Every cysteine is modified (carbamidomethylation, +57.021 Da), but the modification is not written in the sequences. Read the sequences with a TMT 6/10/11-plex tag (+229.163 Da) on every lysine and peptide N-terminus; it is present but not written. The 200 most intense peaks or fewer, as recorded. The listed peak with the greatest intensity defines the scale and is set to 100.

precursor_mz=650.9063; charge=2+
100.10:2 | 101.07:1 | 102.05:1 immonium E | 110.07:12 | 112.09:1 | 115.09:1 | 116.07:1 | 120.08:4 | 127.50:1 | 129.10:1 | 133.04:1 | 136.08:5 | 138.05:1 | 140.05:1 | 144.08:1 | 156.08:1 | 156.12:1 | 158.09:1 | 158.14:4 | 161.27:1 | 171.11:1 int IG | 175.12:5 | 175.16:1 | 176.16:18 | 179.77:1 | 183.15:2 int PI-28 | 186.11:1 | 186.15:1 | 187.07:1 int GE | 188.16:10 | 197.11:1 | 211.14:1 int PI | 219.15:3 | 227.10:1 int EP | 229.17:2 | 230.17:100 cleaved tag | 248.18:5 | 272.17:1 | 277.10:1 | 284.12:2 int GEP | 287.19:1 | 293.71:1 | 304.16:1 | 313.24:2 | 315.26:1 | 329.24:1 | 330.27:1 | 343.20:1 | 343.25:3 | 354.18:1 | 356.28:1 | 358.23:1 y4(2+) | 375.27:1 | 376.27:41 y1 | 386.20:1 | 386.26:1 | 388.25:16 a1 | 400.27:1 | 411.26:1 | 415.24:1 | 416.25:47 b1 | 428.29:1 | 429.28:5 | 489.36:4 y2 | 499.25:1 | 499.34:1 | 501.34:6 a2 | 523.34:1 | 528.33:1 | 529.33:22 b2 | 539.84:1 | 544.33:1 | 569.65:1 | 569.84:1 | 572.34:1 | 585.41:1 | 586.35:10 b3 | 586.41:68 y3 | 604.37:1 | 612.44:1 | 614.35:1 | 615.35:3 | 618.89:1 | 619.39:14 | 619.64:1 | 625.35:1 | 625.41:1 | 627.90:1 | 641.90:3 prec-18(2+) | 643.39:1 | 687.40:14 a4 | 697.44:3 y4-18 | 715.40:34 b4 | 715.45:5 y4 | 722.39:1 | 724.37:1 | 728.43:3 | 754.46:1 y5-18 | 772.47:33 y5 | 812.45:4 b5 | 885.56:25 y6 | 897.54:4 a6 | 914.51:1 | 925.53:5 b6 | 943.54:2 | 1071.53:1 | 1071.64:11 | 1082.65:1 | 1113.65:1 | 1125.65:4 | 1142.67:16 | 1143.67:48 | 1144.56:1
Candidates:
1) WIGEPIK: 99%
Mods: only the fixed ones; Elemental formula: C57[13C]8H103N11[15N]2O14; Intensity explained: 66%; Bond coverage: 6 of 6; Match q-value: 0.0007; Source protein: Protein arginine N-methyltransferase (NEMVEDRAFT_v1g166119, A7S3Y9); Protein's organism: Nematostella vectensis

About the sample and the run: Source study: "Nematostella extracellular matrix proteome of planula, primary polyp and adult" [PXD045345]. Sample species: Nematostella vectensis. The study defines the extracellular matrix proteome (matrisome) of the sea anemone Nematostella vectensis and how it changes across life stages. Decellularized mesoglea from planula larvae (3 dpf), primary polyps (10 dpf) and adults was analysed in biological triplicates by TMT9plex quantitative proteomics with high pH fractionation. Sample details: material: decellularized mesoglea (extracellular matrix). The enzyme used for digestion was trypsin. The measurements were made on Q Exactive.